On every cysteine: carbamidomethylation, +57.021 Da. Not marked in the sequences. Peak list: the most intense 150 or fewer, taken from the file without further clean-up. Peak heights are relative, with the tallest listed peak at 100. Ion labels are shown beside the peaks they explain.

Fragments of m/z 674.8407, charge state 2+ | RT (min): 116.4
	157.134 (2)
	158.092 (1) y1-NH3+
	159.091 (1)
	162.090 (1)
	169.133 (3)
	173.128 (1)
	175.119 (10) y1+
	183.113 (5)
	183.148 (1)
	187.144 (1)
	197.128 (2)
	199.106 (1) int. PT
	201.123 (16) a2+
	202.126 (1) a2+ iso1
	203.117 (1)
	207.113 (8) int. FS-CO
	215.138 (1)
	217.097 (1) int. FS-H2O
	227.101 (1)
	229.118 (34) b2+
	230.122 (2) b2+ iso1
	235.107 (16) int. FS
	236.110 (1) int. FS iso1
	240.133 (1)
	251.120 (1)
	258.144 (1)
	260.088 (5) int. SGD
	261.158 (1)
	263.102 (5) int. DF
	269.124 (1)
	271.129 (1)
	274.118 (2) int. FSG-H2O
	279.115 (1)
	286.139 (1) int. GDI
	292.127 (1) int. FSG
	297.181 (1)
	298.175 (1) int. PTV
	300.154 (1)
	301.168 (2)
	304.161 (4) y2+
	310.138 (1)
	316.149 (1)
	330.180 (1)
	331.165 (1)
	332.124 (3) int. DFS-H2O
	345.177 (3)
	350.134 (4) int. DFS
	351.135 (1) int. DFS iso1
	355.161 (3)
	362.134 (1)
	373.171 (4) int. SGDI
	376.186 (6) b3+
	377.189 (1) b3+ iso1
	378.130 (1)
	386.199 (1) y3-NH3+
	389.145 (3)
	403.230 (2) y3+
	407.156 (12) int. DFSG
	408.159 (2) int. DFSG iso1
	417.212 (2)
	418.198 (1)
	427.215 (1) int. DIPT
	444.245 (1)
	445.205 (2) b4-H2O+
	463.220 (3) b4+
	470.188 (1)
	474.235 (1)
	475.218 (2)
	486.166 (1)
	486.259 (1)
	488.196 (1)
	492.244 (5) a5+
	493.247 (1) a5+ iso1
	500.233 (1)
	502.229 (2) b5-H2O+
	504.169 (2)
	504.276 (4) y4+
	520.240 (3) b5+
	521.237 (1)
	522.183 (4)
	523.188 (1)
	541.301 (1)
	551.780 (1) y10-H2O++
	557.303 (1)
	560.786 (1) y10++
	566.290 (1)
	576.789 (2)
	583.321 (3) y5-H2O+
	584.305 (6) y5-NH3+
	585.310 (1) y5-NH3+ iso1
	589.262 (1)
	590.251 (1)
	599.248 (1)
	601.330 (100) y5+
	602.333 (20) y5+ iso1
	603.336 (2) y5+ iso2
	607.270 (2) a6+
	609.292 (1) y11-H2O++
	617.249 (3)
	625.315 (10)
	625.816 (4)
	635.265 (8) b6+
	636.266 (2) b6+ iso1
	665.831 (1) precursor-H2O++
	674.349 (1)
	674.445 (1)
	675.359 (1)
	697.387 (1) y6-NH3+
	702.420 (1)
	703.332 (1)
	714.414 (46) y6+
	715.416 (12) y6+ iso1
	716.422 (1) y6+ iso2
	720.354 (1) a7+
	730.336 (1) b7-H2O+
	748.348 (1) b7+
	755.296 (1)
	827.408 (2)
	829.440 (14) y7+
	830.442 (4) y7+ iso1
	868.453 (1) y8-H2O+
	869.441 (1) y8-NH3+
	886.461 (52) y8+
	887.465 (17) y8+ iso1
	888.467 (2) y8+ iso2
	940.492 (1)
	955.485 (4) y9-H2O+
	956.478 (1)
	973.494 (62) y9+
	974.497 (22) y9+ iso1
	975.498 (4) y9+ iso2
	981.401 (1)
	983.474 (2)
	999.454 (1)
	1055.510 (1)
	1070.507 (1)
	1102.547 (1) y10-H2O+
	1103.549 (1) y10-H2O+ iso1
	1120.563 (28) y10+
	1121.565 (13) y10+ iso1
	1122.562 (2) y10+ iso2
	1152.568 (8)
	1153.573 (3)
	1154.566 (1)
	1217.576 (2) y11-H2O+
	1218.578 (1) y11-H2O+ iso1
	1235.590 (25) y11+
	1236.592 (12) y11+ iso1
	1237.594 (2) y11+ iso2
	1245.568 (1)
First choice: IDFSGDIPTVER
Chance of being right: 0.99
Modifications: none
Error: -0.1 ppm
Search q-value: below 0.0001
Source protein: Large ribosomal subunit protein uL30 (rpmD, O67562)
Measured neutral mass: 1347.667 Da
Order not fixed by the main ion series: none

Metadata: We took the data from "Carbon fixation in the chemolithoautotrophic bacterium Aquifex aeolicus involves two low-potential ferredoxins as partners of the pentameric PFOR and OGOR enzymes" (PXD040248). Taxonomy: Aquifex aeolicus. Enzymatic digestion was performed using trypsin. Acquired on Q Exactive with HCD.